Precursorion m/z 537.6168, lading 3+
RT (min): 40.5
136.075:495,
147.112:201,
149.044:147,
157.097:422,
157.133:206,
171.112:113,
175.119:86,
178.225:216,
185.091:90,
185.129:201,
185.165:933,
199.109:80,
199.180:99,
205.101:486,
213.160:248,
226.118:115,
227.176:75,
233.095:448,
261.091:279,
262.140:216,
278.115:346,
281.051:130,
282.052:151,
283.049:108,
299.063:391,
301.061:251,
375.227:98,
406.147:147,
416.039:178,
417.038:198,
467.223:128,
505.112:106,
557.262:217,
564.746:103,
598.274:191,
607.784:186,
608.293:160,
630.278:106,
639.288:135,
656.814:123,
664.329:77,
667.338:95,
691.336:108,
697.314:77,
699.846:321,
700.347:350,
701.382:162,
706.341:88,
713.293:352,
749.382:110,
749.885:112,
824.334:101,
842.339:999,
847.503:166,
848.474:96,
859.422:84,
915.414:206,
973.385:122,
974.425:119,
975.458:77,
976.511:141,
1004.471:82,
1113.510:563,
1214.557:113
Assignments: y1 at 147.112, y2 at 262.140, y3 at 375.227, y5 at 667.338, y7 at 915.414, y9 at 1113.510, y9^2+ at 557.262, y10 at 1214.557, y10^2+ at 607.784, y11^2+ at 664.329, y12^2+ at 699.846, y13^2+ at 749.382, b2 at 213.160, y12-NH3^2+ at 691.336, a2 at 185.165, Imm-Y at 136.075, y12^2+ isotope at 700.347, y13^2+ isotope at 749.885
Hits:
#1 LVALTPTPEYELDK with a sodium ion in place of a proton (+21.982 Da) (unlocalised), probability 90%

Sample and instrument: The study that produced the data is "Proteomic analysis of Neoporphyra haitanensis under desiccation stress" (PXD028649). Species of origin: Pyropia haitanensis. Conditions of this sample: material: thalli; treatment: desiccation to 5% relative water content. Digestion protease: trypsin. The instrument was Orbitrap Fusion Lumos, and the fragmentation method was HCD.